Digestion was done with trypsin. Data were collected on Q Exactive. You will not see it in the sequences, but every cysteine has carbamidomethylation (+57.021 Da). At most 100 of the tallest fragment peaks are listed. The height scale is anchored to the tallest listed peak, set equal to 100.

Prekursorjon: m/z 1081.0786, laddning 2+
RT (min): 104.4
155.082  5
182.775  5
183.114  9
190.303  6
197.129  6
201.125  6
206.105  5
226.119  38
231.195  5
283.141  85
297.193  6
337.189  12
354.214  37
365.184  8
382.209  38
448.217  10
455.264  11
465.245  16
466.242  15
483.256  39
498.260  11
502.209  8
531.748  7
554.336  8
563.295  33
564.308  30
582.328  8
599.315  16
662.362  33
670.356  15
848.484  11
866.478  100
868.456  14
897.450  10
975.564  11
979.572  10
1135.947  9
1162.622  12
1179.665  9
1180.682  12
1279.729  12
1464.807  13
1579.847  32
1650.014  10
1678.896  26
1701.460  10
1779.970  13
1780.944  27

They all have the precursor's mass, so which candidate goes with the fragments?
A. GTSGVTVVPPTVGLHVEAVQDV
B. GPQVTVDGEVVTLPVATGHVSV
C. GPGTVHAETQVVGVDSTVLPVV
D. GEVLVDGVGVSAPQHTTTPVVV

The answer is B, GPQVTVDGEVVTLPVATGHVSV.

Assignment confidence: 99%
Fragment assignments:
m/z 155.082: b2
m/z 183.114: VT-H2O internal
m/z 197.129: PV internal
m/z 201.125: VT internal
m/z 226.119: PQ internal
m/z 283.141: b3
m/z 354.214: a4
m/z 365.184: b4-NH3
m/z 382.209: b4
m/z 455.264: a5
m/z 465.245: b5-H2O
m/z 483.256: b5
m/z 498.260: y5
m/z 563.295: PVATGH internal
m/z 564.308: b6-H2O
m/z 582.328: b6
m/z 599.315: y6
m/z 670.356: y7
m/z 866.478: y9
m/z 979.572: y10
m/z 1179.665: y12
m/z 1464.807: y15
m/z 1579.847: y16
m/z 1678.896: y17
m/z 1779.970: y18